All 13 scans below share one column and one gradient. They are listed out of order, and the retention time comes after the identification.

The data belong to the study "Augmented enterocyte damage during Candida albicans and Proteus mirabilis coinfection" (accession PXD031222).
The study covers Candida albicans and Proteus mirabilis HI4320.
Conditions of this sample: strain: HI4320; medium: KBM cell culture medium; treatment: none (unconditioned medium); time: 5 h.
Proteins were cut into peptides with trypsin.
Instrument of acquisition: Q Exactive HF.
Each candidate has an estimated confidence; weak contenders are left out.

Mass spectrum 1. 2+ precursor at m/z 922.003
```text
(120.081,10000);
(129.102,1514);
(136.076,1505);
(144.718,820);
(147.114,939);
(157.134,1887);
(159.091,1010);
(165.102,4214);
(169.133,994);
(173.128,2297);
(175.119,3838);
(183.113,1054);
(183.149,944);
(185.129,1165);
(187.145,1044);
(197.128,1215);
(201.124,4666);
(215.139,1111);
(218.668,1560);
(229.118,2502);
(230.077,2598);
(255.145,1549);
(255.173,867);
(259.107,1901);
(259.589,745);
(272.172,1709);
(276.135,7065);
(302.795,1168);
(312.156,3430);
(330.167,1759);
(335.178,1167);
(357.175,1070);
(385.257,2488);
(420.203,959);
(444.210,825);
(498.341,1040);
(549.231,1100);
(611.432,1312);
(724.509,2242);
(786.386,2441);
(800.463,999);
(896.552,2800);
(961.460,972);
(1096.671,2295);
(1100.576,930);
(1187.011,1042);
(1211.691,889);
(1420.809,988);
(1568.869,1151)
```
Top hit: FQVEQDSLGDIIILPR
Match probability: 0.99
Annotated peaks:
120.081	imm(F)
173.128	SL-CO internal
175.119	y1
183.113	SL-H2O internal
201.124	SL internal
229.118	VE internal
255.145	y2-NH3
259.107	b2-NH3
272.172	y2
276.135	b2
357.175	QVE internal
385.257	y3
444.210	QDSL internal
498.341	y4
724.509	y6
896.552	y8
1096.671	y10
1211.691	y11
Retention time: 157.8 min

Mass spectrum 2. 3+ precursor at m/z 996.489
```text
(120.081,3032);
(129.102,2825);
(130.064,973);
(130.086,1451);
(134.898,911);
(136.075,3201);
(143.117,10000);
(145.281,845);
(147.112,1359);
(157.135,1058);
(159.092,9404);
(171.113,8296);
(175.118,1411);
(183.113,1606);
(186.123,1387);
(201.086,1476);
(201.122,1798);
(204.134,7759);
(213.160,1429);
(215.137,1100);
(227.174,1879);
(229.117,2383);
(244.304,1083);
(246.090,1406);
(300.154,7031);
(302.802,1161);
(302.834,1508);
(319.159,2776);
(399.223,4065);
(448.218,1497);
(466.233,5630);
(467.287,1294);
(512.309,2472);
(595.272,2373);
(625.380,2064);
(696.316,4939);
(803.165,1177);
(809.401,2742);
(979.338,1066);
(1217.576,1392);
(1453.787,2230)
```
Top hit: GIEVLLLSDRIDEWMMNYLTEFDGK
Match probability: 0.99
Annotated peaks:
120.081	imm(F)
129.102	y1-H2O
130.086	y1-NH3
136.075	imm(Y)
143.117	a2
147.112	y1
159.092	imm(W)
171.113	b2
183.113	LS-H2O internal
186.123	y2-H2O
201.122	LS internal
204.134	y2
213.160	VL internal
215.137	LT internal
227.174	LL internal
229.117	EV internal
246.090	MN internal
300.154	b3
319.159	y3
399.223	b4
448.218	y4-H2O
466.233	y4
512.309	b5
595.272	y5
625.380	b6
696.316	y6
809.401	y7
1453.787	b13
Retention time: 189.6 min

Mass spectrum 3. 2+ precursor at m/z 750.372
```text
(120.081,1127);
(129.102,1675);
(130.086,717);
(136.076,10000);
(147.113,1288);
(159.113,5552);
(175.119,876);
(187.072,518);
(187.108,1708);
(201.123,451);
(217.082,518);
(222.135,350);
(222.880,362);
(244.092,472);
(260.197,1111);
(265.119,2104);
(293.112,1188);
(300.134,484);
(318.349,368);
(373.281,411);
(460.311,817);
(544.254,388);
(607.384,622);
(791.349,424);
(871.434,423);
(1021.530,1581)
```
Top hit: SVYEGENNFSLLK
Match probability: 0.99
Annotated peaks:
120.081	imm(F)
129.102	y1-H2O
130.086	y1-NH3
136.076	imm(Y)
147.113	y1
159.113	a2
187.072	EG internal
187.108	b2
201.123	SL internal
244.092	EN internal
260.197	y2
265.119	YE-CO internal
293.112	YE internal
373.281	y3
460.311	y4
607.384	y5
1021.530	y9
Retention time: 91.2 min

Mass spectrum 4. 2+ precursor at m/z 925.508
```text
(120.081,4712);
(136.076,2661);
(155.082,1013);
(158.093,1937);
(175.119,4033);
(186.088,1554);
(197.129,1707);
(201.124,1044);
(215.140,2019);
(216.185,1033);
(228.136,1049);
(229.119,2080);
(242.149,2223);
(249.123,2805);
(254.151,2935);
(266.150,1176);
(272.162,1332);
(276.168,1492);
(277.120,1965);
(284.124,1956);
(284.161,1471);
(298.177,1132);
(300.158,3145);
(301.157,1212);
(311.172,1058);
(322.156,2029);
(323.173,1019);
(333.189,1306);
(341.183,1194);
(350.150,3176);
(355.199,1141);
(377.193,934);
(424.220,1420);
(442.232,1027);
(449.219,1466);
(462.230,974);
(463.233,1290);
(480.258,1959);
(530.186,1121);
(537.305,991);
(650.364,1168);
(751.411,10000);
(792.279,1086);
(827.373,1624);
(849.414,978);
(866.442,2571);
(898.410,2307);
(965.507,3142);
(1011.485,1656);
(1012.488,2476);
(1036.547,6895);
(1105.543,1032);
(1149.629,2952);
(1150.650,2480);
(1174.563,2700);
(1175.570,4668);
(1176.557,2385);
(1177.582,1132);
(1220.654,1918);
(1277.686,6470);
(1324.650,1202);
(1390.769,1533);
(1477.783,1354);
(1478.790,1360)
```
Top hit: GTLTSLGAIAVDTGIFTGR
Match probability: 0.99
Annotated peaks:
120.081	imm(F)
158.093	y1-NH3
175.119	y1
197.129	TL-H2O internal
201.124	SL internal
215.140	TL internal
242.149	LGA internal
249.123	FT internal
254.151	b3-H2O
272.162	b3
333.189	y3
355.199	b4-H2O
442.232	b5-H2O
463.233	y4-NH3
480.258	y4
650.364	y6
751.411	y7
849.414	y8-NH3
866.442	y8
965.507	y9
1036.547	y10
1149.629	y11
1277.686	y13
1390.769	y14
Probably mixed in: FEANNVYLAAMYGETR (2+, m/z 924.93): y2 276.168, b2 277.120, y4 462.230, y7 827.373, y8 898.410, y10 1174.563
Retention time: 159.5 min

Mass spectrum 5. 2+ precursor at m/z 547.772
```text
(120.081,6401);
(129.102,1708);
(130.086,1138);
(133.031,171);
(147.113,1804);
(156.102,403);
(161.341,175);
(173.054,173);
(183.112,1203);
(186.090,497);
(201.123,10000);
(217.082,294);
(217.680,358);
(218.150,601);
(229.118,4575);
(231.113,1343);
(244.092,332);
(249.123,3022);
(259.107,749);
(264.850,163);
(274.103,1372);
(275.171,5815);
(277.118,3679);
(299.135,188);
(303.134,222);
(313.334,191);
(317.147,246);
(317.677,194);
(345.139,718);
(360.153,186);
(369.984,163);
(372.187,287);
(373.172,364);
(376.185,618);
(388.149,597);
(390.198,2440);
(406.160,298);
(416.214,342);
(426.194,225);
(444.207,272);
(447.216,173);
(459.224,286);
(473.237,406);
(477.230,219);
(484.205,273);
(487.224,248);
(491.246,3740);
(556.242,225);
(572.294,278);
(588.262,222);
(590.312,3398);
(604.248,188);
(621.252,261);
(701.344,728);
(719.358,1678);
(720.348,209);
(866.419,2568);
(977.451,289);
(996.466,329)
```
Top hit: VEFEVTDGAK
Match probability: 0.99
Annotated peaks:
120.081	imm(F)
129.102	y1-H2O
130.086	y1-NH3
147.113	y1
173.054	DG internal
201.123	a2
217.082	TD internal
218.150	y2
229.118	b2
244.092	DGA internal
249.123	EF-CO internal
259.107	EF-H2O internal
274.103	TDG internal
275.171	y3
277.118	EF internal
345.139	TDGA internal
372.187	y4-H2O
373.172	y4-NH3
376.185	b3
388.149	EFE-H2O internal
390.198	y4
406.160	EFE internal
473.237	y5-H2O
477.230	FEVT internal
491.246	y5
590.312	y6
701.344	y7-H2O
719.358	y7
866.419	y8
977.451	y9-H2O
Retention time: 39.6 min

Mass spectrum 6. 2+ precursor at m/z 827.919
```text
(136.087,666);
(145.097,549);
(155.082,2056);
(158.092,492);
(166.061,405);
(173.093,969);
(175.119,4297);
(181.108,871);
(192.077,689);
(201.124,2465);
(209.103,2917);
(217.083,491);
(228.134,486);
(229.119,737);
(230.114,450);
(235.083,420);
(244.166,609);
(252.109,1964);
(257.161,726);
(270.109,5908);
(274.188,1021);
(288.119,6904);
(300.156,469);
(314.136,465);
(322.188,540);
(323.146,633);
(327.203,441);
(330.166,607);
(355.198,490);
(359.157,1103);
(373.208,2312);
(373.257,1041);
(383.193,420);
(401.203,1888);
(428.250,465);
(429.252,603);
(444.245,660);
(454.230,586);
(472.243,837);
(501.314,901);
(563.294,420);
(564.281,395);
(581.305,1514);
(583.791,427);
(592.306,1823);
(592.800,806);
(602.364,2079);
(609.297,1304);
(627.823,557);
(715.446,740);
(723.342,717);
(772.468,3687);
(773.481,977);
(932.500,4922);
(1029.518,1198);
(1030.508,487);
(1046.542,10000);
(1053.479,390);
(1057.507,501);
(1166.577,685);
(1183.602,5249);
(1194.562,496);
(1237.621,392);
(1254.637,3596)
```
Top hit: ATDIAHNC(+57.02)GLTQVVR
Match probability: 0.99
Annotated peaks:
145.097	a2
155.082	b2-H2O
158.092	y1-NH3
173.093	b2
175.119	y1
181.108	AH-CO internal
201.124	DI-CO internal
209.103	AH internal
217.083	TD internal
228.134	QV internal
229.119	DI internal
230.114	TQ internal
252.109	HN internal
257.161	y2-NH3
270.109	b3-H2O
274.188	y2
288.119	b3
300.156	DIA internal
322.188	IAH internal
323.146	AHN internal
327.203	QVV internal
330.166	TDI internal
373.208	a4
373.257	y3
383.193	b4-H2O
401.203	b4
428.250	TQVV internal
444.245	a5
454.230	b5-H2O
472.243	b5
501.314	y4
581.305	a6
583.791	y10-NH3++
592.306	y10++
602.364	y5
609.297	b6
627.823	y11++
715.446	y6
723.342	b7
772.468	y7
932.500	y8
1029.518	y9-NH3
1046.542	y9
1053.479	b10
1166.577	y10-NH3
1183.602	y10
1237.621	y11-NH3
1254.637	y11
Retention time: 43.6 min

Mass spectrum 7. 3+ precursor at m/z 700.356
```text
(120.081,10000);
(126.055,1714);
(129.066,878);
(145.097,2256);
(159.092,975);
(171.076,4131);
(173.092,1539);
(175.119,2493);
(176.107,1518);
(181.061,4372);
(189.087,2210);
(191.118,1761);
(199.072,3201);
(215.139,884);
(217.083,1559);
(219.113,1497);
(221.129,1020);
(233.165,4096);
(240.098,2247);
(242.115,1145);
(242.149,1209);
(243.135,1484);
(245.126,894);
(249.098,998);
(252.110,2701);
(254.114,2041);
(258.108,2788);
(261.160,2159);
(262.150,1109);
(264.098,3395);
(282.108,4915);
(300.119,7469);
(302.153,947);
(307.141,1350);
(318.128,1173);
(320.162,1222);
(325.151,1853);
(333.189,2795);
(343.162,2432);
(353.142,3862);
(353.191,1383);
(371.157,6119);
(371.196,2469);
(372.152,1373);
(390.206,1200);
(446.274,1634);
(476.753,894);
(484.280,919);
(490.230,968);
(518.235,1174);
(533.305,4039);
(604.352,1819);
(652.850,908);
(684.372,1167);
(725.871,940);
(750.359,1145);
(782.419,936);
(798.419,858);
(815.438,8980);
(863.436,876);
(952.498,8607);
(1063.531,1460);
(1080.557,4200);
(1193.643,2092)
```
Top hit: ESTAFIEQLQHNPASIASR
Match probability: 0.99
Annotated peaks:
120.081	imm(F)
145.097	TA-CO internal
173.092	TA internal
175.119	y1
189.087	a2
191.118	AF-CO internal
199.072	b2-H2O
215.139	IE-CO internal
217.083	b2
219.113	AF internal
233.165	FI-CO internal
240.098	EQ-H2O internal
242.149	QL internal
243.135	IE internal
245.126	y2-NH3
252.110	HN internal
258.108	EQ internal
261.160	FI internal
262.150	y2
300.119	b3-H2O
302.153	TAF-H2O internal
318.128	b3
320.162	TAF internal
333.189	y3
371.157	b4-H2O
371.196	IEQ internal
390.206	FIE internal
446.274	y4
476.753	y9++
484.280	IEQL internal
533.305	y5
684.372	y7-NH3
725.871	y13++
782.419	y14++
798.419	y8-NH3
815.438	y8
952.498	y9
1063.531	y10-NH3
1080.557	y10
1193.643	y11
Retention time: 99.1 min

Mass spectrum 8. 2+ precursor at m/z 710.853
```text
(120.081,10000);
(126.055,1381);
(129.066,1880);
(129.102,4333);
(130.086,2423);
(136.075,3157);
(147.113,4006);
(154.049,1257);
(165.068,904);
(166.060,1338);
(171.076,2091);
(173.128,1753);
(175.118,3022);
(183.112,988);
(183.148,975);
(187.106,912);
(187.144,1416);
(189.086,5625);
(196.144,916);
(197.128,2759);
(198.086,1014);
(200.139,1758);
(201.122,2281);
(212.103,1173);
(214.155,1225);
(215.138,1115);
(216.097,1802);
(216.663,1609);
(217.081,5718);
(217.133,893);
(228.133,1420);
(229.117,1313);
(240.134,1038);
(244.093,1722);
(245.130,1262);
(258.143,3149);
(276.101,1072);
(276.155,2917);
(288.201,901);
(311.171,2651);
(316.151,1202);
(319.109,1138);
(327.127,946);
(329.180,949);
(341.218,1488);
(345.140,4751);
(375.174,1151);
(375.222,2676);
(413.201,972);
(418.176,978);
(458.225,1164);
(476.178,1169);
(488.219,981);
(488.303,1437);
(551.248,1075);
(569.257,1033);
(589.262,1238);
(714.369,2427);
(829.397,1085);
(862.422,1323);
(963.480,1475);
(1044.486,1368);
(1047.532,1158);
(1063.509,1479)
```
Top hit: SEQLTDQMLVEK
Match probability: 0.99
Annotated peaks:
129.102	y1-H2O
130.086	y1-NH3
147.113	y1
189.086	a2
217.081	b2
258.143	y2-H2O
276.155	y2
327.127	b3-H2O
345.140	b3
375.222	y3
458.225	b4
476.178	TDQM internal
488.219	DQML internal
488.303	y4
862.422	y7
963.480	y8
Retention time: 58.8 min

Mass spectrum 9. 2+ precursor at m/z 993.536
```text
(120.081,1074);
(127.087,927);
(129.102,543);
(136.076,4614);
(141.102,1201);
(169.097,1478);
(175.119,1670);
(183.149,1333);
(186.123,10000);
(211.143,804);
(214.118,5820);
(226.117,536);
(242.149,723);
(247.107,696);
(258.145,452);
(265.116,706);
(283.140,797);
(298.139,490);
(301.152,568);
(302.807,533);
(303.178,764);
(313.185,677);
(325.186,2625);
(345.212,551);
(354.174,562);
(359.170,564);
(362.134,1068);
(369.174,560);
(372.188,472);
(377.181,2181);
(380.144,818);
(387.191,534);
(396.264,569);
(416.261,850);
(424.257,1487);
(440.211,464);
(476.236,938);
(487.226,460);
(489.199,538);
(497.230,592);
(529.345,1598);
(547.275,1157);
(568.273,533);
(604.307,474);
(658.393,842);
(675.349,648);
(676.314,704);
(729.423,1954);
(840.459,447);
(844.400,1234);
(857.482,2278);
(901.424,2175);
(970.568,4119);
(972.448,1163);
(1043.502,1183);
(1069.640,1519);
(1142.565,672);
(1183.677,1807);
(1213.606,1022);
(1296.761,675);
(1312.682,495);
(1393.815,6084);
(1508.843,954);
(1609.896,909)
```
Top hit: NVYTDPLNVLQAELLQR
Match probability: 0.99
Annotated peaks:
136.076	imm(Y)
175.119	y1
183.149	PL-CO internal
186.123	a2
211.143	PL internal
214.118	b2
242.149	LQ internal
247.107	YT-H2O internal
265.116	YT internal
303.178	y2
313.185	LQA internal
325.186	PLN internal
359.170	b3-H2O
362.134	YTD-H2O internal
377.181	b3
380.144	YTD internal
416.261	y3
424.257	PLNV internal
440.211	DPLN internal
529.345	y4
658.393	y5
729.423	y6
840.459	y7-NH3
857.482	y7
970.568	y8
1069.640	y9
1183.677	y10
1296.761	y11
1393.815	y12
1508.843	y13
1609.896	y14
Probably mixed in: FGVSAAAAVAVAAGPAEAAEEK (2+, m/z 994.01): y4 476.236, y5 547.275, b7 604.307, b8 675.349, y6 676.314, y8 844.400, y9 901.424, y11 1043.502, y12 1142.565, y13 1213.606
Retention time: 165.4 min

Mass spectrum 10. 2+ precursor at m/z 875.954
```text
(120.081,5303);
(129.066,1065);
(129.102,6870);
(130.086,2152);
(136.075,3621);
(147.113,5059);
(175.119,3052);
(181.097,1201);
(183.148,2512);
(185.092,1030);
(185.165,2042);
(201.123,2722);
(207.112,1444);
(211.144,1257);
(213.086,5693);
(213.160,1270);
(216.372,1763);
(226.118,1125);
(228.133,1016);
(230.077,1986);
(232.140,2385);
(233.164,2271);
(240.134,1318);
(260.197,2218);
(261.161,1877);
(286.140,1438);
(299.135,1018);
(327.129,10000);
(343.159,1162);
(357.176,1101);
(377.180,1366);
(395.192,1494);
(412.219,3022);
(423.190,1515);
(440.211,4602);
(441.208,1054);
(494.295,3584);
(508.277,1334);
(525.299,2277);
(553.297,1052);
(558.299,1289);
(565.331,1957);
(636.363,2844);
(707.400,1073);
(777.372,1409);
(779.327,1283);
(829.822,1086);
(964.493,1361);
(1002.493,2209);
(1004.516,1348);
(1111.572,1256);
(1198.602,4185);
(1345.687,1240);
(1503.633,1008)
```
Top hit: LPDNISFEQAAASFLK
Match probability: 0.99
Annotated peaks:
120.081	imm(F)
129.102	y1-H2O
130.086	y1-NH3
147.113	y1
183.148	a2
211.144	b2
260.197	y2
327.129	PDN internal
343.159	DNI internal
377.180	AASF internal
412.219	a4
423.190	b4-NH3
440.211	b4
494.295	y4
525.299	a5
553.297	b5
565.331	y5
636.363	y6
707.400	y7
964.493	y9
1111.572	y10
1198.602	y11
Retention time: 158.8 min

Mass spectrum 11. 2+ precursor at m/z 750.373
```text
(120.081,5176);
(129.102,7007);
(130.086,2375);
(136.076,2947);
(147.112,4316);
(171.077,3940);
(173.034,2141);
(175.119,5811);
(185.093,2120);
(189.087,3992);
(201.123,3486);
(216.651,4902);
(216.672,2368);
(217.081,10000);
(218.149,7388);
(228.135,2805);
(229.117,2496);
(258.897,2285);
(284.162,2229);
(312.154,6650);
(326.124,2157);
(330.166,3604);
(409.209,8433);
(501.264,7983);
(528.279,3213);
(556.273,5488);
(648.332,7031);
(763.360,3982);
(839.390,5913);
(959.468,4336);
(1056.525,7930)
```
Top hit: TDLNPPVDFPADAK
Match probability: 0.99
Annotated peaks:
120.081	imm(F)
129.102	y1-H2O
130.086	y1-NH3
147.112	y1
189.087	a2
201.123	y2-NH3
217.081	b2
218.149	y2
228.135	LN internal
229.117	DL internal
312.154	b3-H2O
330.166	b3
409.209	PPVD internal
501.264	y5
556.273	PPVDF internal
648.332	y6
763.360	y7
959.468	y9
1056.525	y10
Retention time: 88.2 min

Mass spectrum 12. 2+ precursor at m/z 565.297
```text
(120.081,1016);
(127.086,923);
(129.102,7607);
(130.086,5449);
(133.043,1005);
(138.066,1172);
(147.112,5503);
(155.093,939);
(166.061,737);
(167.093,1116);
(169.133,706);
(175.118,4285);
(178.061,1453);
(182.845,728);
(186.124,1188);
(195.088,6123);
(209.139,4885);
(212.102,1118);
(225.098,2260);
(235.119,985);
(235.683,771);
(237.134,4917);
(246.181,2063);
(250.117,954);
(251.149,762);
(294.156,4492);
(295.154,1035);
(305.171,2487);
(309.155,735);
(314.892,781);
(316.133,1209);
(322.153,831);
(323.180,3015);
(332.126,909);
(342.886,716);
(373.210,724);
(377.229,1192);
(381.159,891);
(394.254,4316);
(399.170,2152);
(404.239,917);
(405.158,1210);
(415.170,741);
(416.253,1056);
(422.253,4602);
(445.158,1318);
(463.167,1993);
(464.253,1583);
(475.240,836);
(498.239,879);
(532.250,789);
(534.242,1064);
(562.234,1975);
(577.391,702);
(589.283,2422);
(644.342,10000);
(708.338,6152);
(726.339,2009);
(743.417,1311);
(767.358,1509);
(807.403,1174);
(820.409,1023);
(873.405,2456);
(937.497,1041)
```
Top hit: KGHVPM(+15.99)SMVK
Match probability: 0.95
Runners-up: KGHVPMSM(+15.99)VK (0.05)
The peaks do not settle the modification site.
Annotated peaks (best match):
129.102	y1-H2O
130.086	y1-NH3
147.112	y1
186.124	b2
246.181	y2
251.149	b5-H2O++
294.156	GHV internal
305.171	b3-H2O
323.180	b3
332.126	PM(+15.99)S internal
377.229	y3
394.254	a4
404.239	b4-H2O
422.253	b4
463.167	PM(+15.99)SM internal
464.253	y4
562.234	PM(+15.99)SMV internal
644.342	y6-CH4SO
708.338	y6
807.403	y7
820.409	b8-CH4SO
937.497	y9-CH4SO
Probably mixed in: C(+57.02)PFHNYHR (2+, m/z 565.75): y1 175.118, b3 405.158, y3 475.240, y4 589.283, y5 726.339, y6 873.405
Retention time: 18.0 min

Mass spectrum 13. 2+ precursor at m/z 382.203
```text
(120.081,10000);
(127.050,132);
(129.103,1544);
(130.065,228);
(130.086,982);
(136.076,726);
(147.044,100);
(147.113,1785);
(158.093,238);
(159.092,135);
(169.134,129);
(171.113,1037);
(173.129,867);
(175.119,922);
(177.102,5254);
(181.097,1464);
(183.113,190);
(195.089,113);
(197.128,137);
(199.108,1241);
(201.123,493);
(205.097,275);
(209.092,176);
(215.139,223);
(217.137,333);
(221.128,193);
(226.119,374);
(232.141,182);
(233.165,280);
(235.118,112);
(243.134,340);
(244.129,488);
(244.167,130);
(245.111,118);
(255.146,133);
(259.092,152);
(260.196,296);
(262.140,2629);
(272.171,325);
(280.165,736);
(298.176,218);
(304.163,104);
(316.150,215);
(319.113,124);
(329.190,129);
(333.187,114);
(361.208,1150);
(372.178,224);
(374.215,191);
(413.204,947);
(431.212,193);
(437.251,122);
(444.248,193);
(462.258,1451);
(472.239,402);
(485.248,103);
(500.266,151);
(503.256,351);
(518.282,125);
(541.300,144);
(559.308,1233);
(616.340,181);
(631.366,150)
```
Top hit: GFPTVDK
Match probability: 0.98
Annotated peaks:
120.081	imm(F)
129.103	y1-H2O
130.086	y1-NH3
147.113	y1
171.113	PT-CO internal
173.129	TV-CO internal
177.102	a2
181.097	PT-H2O internal
183.113	TV-H2O internal
199.108	PT internal
201.123	TV internal
205.097	b2
244.129	y2-H2O
245.111	y2-NH3
262.140	y2
280.165	PTV-H2O internal
298.176	PTV internal
316.150	TVD internal
361.208	y3
413.204	PTVD internal
444.248	y4-H2O
462.258	y4
541.300	y5-H2O
559.308	y5
Retention time: 26.5 min